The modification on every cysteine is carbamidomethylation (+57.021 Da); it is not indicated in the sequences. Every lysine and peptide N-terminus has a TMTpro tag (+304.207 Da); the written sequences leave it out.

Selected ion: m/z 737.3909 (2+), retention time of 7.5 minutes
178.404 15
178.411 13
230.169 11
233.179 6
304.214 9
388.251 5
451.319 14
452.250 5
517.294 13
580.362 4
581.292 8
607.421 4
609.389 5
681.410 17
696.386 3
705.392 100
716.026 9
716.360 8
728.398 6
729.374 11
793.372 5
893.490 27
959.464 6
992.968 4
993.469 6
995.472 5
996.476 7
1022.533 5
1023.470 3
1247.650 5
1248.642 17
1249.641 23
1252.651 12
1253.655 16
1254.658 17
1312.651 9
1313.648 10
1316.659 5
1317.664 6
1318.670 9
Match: M[Oxidation]EPDTEK (prob. 99%)
Molecular formula: C50[13C]14H106N10[15N]4O22S
Calculated mass: 1472.7678 Da
Error: -0.4 ppm
Matched intensity: 48%
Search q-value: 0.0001
Protein: E3 ubiquitin-protein ligase RBBP6 (RBBP6, Q7Z6E9)
Protein positions: 1184-1190
Order taken from the database: P3-D4
Matched peaks:
ion	m/z
y1	451.319
y2	580.362
y3	681.410
y5	893.490
y6	1022.533
b1	452.250
b2	581.292
b4	793.372
b6	1023.470
b2-CH4SO	517.294
b4-CH4SO	729.374
b6-CH4SO	959.464
a6	995.472
prec-CH4SO^2	705.392

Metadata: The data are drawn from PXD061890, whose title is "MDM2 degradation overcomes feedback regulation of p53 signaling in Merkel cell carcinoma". Source species: Homo sapiens. The digest was prepared with trypsin. Setup: Orbitrap Fusion Lumos, HCD.